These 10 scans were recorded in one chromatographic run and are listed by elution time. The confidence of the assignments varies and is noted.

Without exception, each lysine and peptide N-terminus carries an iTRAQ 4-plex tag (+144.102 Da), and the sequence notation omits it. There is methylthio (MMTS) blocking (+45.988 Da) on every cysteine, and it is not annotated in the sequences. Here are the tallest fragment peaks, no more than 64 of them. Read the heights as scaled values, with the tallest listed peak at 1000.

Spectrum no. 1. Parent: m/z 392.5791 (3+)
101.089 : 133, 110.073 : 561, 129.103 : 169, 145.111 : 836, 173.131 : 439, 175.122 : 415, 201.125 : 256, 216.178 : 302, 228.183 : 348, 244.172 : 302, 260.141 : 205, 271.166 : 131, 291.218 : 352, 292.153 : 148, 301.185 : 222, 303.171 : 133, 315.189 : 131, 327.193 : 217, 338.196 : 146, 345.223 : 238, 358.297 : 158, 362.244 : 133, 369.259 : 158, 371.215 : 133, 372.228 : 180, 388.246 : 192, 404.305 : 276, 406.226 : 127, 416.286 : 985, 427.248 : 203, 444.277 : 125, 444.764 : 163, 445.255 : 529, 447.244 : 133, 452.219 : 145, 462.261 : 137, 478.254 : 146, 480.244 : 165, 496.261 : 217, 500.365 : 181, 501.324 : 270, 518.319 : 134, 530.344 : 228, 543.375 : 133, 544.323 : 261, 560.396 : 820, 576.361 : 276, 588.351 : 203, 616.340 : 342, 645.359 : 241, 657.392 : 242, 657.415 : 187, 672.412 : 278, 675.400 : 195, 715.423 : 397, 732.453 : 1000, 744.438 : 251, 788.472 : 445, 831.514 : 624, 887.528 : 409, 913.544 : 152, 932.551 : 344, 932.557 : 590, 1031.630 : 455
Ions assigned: 175.12 -> y1 | 345.22 -> b2 | 501.32 -> b4 | 543.38 -> y3-NH3 | 544.32 -> int. VGDK | 560.40 -> y3 | 616.34 -> b5 | 657.42 -> y4-H2O | 715.42 -> y5-NH3 | 732.45 -> y5 | 831.51 -> y6 | 932.56 -> y7
Best hit: VTVGDKLR
Confidence: secure
Explained intensity: 28% | Protein match: Large ribosomal subunit protein bL21 (rplU, B5ELU4) | Taxon: Acidithiobacillus ferrooxidans | Order not shown by the fragments: K6-L7

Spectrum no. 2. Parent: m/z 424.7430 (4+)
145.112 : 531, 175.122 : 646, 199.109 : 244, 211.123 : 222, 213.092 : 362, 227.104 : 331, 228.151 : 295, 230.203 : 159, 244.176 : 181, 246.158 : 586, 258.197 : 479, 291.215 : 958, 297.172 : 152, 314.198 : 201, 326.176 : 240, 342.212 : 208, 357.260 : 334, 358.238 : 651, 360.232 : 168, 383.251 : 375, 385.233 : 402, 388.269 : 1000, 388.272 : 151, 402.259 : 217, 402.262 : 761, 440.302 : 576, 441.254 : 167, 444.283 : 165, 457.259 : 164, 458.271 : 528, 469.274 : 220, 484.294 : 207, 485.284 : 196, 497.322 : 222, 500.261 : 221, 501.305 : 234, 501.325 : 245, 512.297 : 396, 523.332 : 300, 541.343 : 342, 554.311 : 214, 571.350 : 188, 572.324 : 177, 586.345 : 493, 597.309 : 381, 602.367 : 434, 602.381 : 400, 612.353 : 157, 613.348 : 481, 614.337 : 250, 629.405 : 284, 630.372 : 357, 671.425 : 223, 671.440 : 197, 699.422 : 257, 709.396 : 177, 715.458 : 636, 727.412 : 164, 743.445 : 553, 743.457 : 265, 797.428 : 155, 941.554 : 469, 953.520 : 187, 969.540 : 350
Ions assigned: 145.11 -> whole tag | 175.12 -> y1 | 244.18 -> b1 | 314.20 -> y2-NH3 | 383.25 -> b2-NH3 | 385.23 -> y3-NH3 | 402.26 -> y3 | 485.28 -> b7++ | 500.26 -> y4-NH3 | 501.33 -> a3 | 512.30 -> b3-NH3 | 597.31 -> y5-NH3 | 602.38 -> a4 | 612.35 -> b4-H2O | 613.35 -> b4-NH3 | 614.34 -> y5 | 630.37 -> b4 | 715.46 -> a5 | 727.41 -> y6 | 743.46 -> b5 | 941.55 -> a7 | 953.52 -> y8 | 969.54 -> b7
Best hit: VRETLPELPDARR
Confidence: secure
Explained intensity: 36% | Protein match: Aspartyl/glutamyl-tRNA(Asn/Gln) amidotransferase subunit B (gatB, A0A2W1KDT3) | Taxon: Acidithiobacillus ferrooxidans | Order not shown by the fragments: R2-T4, P6-E7, P9-D10, A11-R12

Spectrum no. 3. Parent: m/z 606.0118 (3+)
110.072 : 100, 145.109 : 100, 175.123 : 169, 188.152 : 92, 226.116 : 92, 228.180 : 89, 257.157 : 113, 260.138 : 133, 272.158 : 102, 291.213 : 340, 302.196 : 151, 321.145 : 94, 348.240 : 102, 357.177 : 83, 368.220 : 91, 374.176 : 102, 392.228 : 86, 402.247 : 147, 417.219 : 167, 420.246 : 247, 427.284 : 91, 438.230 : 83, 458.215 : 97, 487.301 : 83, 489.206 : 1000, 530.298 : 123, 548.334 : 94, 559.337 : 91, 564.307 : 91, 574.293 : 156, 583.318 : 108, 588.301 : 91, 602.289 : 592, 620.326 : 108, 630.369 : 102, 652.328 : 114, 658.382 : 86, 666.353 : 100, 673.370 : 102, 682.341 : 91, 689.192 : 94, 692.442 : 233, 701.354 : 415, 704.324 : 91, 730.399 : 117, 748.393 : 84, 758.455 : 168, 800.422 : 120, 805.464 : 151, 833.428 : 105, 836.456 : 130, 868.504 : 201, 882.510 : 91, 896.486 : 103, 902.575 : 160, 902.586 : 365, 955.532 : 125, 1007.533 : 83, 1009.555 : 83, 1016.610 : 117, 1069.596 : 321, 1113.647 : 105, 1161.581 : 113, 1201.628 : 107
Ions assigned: 145.11 -> whole tag | 260.14 -> b1 | 291.21 -> y1 | 374.18 -> b2 | 402.25 -> y2-H2O | 489.21 -> b3 | 574.29 -> a4 | 602.29 -> b4 | 692.44 -> y3 | 701.35 -> b5 | 800.42 -> b6 | 902.59 -> y5
Best hit: DNDLVVNPLKEK
Confidence: secure
Explained intensity: 38% | Order not shown by the fragments: P8-L9, K10-E11

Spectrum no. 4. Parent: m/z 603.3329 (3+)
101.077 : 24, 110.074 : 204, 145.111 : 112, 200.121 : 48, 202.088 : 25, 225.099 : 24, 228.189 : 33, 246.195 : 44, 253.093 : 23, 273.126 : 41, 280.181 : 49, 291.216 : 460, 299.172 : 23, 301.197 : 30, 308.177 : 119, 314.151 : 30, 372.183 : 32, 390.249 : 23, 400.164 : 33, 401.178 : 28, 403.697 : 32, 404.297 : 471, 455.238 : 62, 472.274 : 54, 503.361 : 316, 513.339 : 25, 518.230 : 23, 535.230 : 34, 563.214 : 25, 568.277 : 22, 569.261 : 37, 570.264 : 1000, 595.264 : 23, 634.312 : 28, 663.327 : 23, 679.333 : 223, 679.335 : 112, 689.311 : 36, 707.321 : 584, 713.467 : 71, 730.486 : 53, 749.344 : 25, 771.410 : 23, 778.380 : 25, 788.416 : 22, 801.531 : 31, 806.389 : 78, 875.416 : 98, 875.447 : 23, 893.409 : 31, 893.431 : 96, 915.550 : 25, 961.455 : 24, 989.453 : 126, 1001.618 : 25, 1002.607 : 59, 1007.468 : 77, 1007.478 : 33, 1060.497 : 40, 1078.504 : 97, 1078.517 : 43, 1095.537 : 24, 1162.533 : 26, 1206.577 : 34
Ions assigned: 110.07 -> H immonium | 225.10 -> int. DH-CO | 253.09 -> int. DH | 280.18 -> a1 | 291.22 -> y1 | 299.17 -> int. AQV | 308.18 -> b1 | 372.18 -> int. VSNA | 401.18 -> int. SNAQ | 403.70 -> b5++ | 404.30 -> y2 | 455.24 -> b2 | 503.36 -> y3 | 570.26 -> b3 | 595.26 -> b9-NH3++ | 679.33 -> a4 | 689.31 -> b4-H2O | 707.32 -> b4 | 713.47 -> y5-NH3 | 730.49 -> y5 | 801.53 -> y6 | 806.39 -> b5 | 875.42 -> b6-H2O | 893.43 -> b6 | 989.45 -> b7-H2O | 1002.61 -> y8 | 1007.47 -> b7 | 1060.50 -> b8-H2O | 1078.50 -> b8 | 1206.58 -> b9
Best hit: YFDHVSNAQVVLK
Confidence: secure
Explained intensity: 80% | Protein match: Ribosome hibernation promoting factor (raiA, A0A2W1K2K3) | Taxon: Acidithiobacillus ferrooxidans | Order not shown by the fragments: none

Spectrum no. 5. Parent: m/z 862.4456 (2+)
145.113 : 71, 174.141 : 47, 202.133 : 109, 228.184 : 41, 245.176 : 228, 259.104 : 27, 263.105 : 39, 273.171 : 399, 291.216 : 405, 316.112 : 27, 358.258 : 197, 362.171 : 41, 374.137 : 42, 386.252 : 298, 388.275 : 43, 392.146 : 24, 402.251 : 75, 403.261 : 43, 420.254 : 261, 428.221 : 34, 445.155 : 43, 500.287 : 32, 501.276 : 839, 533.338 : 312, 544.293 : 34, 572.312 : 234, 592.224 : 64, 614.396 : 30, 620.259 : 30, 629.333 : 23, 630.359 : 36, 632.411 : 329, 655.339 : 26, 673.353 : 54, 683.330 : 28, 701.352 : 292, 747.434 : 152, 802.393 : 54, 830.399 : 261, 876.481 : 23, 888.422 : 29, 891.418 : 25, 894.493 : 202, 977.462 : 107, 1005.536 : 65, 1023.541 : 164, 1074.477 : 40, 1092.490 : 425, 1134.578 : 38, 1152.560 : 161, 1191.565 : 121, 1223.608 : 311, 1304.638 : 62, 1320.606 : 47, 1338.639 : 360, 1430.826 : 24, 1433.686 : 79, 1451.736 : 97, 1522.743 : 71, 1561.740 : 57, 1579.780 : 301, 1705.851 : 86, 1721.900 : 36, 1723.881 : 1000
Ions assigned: 202.13 -> b1 | 245.18 -> a2 | 273.17 -> b2 | 291.22 -> y1 | 316.11 -> int. DAE | 358.26 -> a3 | 362.17 -> int. FDV | 386.25 -> b3 | 392.15 -> int. EFD | 402.25 -> y2-H2O | 420.25 -> y2 | 445.16 -> int. DAEE | 501.28 -> b4 | 533.34 -> y3 | 572.31 -> b5 | 614.40 -> y4-H2O | 632.41 -> y4 | 701.35 -> b6 | 747.43 -> y5 | 830.40 -> b7 | 876.48 -> y6-H2O | 894.49 -> y6 | 977.46 -> b8 | 1005.54 -> y7-H2O | 1023.54 -> y7 | 1074.48 -> b9-H2O | 1092.49 -> b9 | 1134.58 -> y8-H2O | 1191.57 -> b10 | 1223.61 -> y9 | 1304.64 -> b11 | 1338.64 -> y10 | 1433.69 -> b12 | 1451.74 -> y11 | 1522.74 -> y12 | 1723.88 -> precursor
Best hit: GAIDAEEFDVLEK
Confidence: secure
Explained intensity: 83% | Protein match: ATP synthase subunit alpha (atpA, B5ER44) | Taxon: Acidithiobacillus ferrooxidans | Order not shown by the fragments: none

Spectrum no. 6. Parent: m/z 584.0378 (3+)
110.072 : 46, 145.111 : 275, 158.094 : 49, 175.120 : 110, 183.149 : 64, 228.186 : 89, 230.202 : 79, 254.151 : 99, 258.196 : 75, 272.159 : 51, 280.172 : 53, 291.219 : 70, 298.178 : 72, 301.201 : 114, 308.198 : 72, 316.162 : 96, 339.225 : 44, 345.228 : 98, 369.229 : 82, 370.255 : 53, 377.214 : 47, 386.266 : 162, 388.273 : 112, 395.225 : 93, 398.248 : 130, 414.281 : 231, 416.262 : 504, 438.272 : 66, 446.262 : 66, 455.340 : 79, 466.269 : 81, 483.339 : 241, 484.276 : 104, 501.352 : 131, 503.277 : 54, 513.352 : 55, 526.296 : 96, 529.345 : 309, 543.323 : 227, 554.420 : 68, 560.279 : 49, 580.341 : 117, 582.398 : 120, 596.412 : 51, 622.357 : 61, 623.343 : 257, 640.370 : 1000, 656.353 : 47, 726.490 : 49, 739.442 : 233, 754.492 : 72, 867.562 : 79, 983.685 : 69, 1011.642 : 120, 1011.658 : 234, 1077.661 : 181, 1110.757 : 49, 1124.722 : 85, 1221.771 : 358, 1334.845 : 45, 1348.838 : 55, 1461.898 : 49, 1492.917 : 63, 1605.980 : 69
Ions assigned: 158.09 -> y1-NH3 | 175.12 -> y1 | 230.20 -> a1 | 254.15 -> int. SAL-H2O | 258.20 -> b1 | 272.16 -> int. SAL | 298.18 -> int. PLS | 308.20 -> int. PPL | 316.16 -> y3-NH3 | 345.23 -> b2 | 388.27 -> a3 | 395.23 -> int. PPLS | 398.25 -> b3-H2O | 416.26 -> b3 | 483.34 -> int. PLK | 501.35 -> a4 | 526.30 -> y5-NH3 | 529.35 -> b4 | 543.32 -> y5 | 622.36 -> y6-H2O | 623.34 -> y6-NH3 | 640.37 -> y6 | 739.44 -> y7 | 1011.64 -> y8 | 1110.76 -> b8 | 1124.72 -> y9 | 1221.77 -> y10 | 1334.85 -> y11 | 1492.92 -> y13
Best hit: LSALPLKVPPLSAR
Confidence: secure
Explained intensity: 61% | Order not shown by the fragments: P10-A13

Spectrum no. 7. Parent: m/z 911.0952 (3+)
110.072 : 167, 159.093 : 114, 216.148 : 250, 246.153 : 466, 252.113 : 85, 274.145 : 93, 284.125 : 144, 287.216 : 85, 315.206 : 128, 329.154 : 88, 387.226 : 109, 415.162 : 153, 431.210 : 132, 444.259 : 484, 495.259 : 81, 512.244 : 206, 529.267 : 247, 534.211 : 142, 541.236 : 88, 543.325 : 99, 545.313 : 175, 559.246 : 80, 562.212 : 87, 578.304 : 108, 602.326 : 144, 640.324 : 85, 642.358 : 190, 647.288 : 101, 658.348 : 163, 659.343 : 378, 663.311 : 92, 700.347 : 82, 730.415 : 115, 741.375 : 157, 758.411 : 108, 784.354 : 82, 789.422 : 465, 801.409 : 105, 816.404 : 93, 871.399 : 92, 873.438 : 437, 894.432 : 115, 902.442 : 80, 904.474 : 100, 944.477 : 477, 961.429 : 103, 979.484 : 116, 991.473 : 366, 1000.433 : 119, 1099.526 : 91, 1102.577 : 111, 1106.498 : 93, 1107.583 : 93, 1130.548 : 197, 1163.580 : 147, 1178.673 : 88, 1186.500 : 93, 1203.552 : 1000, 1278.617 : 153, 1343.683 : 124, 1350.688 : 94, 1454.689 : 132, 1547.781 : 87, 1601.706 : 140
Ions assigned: 110.07 -> H immonium | 159.09 -> W immonium | 216.15 -> b1 | 246.15 -> y2 | 284.13 -> int. PAD | 287.22 -> a2 | 444.26 -> b3 | 512.24 -> y5-NH3 | 529.27 -> y5 | 545.31 -> b4 | 562.21 -> int. PDSDF | 602.33 -> b5 | 642.36 -> y6 | 659.34 -> b6 | 730.42 -> a7 | 758.41 -> b7 | 789.42 -> y7 | 873.44 -> b8 | 944.48 -> b9 | 991.47 -> y9 | 1106.50 -> y10 | 1130.55 -> b10 | 1203.55 -> y11 | 1454.69 -> y13 | 1601.71 -> y14
Best hit: AVETGGVDAWFNHPDSDFLPADAR
Confidence: secure
Explained intensity: 62% | Protein match: Isoleucine--tRNA ligase (ileS, A0A2W1K678) | Taxon: Acidithiobacillus ferrooxidans | Order not shown by the fragments: V2-E3, N12-H13, S16-D17, P20-D22, A23-R24

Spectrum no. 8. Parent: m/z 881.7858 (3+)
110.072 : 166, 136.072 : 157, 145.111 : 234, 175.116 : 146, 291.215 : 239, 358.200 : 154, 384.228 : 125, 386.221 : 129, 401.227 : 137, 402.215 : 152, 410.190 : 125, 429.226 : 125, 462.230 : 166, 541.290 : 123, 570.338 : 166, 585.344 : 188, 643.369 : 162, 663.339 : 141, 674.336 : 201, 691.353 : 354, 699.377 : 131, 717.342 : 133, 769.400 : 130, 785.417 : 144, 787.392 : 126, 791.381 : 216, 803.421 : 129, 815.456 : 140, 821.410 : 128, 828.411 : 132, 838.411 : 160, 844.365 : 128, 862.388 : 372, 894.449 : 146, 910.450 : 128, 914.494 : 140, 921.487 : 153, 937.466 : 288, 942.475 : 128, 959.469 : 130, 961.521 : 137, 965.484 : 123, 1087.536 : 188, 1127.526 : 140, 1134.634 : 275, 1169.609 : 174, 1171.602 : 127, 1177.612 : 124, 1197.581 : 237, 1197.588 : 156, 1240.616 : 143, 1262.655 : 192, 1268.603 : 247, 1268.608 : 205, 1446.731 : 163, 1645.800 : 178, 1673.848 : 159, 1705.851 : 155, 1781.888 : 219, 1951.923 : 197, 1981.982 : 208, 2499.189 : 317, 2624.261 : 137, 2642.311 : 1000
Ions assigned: 145.11 -> whole tag | 175.12 -> y1 | 462.23 -> y4 | 674.34 -> b4-NH3 | 691.35 -> b4 | 821.41 -> b5-NH3 | 844.37 -> y8-H2O | 862.39 -> y8 | 894.45 -> y15-H2O++ | 1197.59 -> b8 | 1240.62 -> a9 | 1262.66 -> y10 | 1268.61 -> b9
Best hit: QRFDFVMEAIQKAEAETGER
Confidence: probable
Explained intensity: 22% | Order not shown by the fragments: Q1-D4, F5-E8, Q11-K12, A13-E16, T17-E19

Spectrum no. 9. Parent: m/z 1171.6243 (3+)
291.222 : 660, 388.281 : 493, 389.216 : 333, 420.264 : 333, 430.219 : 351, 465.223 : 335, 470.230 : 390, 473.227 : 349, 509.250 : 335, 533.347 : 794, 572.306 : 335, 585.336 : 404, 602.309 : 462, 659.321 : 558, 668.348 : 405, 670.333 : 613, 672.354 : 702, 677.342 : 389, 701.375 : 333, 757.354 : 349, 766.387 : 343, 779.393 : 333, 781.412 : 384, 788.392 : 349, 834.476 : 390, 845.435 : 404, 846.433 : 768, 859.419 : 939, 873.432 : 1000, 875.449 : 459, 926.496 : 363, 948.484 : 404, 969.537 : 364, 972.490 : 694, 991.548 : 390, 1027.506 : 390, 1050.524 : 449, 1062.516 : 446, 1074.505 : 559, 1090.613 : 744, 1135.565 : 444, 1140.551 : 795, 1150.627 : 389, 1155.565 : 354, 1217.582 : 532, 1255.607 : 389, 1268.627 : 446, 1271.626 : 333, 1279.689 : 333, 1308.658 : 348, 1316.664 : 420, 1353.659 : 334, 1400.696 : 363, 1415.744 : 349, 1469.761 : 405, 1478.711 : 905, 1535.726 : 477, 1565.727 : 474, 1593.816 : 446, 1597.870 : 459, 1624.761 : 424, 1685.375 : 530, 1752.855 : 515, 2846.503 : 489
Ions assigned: 420.26 -> y2 | 533.35 -> y3 | 779.39 -> b6 | 788.39 -> y12-H2O++ | 834.48 -> y6 | 845.44 -> b13-H2O++ | 1279.69 -> b9 | 1415.74 -> y22-NH3++ | 1593.82 -> y12
Best hit: YAGTEIKVEGEELLVMREDDIMAVIEK
Confidence: uncertain

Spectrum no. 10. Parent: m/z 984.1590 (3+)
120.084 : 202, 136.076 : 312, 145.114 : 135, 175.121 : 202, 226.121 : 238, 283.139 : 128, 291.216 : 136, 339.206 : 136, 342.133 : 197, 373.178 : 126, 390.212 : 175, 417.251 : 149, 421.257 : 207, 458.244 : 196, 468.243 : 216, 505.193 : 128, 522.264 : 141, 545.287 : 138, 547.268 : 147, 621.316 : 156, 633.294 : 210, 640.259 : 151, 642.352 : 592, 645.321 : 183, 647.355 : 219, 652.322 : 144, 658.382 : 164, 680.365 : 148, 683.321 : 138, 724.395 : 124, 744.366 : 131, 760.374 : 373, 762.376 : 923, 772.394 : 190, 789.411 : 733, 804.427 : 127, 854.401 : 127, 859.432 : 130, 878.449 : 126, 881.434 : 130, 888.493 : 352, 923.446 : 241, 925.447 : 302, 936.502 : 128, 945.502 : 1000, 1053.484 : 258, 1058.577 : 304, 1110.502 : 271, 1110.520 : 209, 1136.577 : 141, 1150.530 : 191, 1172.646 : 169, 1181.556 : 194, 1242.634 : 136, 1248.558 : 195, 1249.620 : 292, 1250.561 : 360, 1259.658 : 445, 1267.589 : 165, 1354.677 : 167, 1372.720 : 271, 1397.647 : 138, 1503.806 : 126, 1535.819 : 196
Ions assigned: 136.08 -> Y immonium | 175.12 -> y1 | 417.25 -> y3 | 421.26 -> b2 | 468.24 -> int. PQIE | 505.19 -> int. YPED | 642.35 -> y5 | 647.36 -> b4 | 744.37 -> b5-H2O | 762.38 -> b5 | 772.39 -> y6-NH3 | 789.41 -> y6 | 888.49 -> y7 | 925.45 -> b6 | 945.50 -> y8 | 1053.48 -> b7 | 1110.52 -> b8 | 1172.65 -> y10 | 1181.56 -> b9 | 1242.63 -> y11-NH3 | 1250.56 -> b10-H2O | 1259.66 -> y11 | 1397.65 -> b11-H2O | 1535.82 -> y13
Best hit: IYPEDYQGASFYLSNLGVFPQIER
Confidence: secure
Explained intensity: 53% | Protein match: Dihydrolipoamide acetyltransferase component of pyruvate dehydrogenase complex (DN052_00385, A0A2W1KQM0) | Taxon: Acidithiobacillus ferrooxidans | Order not shown by the fragments: I1-Y2, P3-E4, S10-F11, Y12-L13, N15-L16, P20-Q21, I22-E23

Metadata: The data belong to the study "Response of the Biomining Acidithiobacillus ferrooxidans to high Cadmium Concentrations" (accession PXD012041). Sample from Acidithiobacillus ferrooxidans ATCC 53993. The sample: strain: ATCC 53993; material: cells; itraq mix: control (114), adapted to 100 mM CdSO4 (115), 60 min shock in 75 mM CdSO4 (116). The sample was digested using trypsin. What were the spectra measured on? TripleTOF 5600.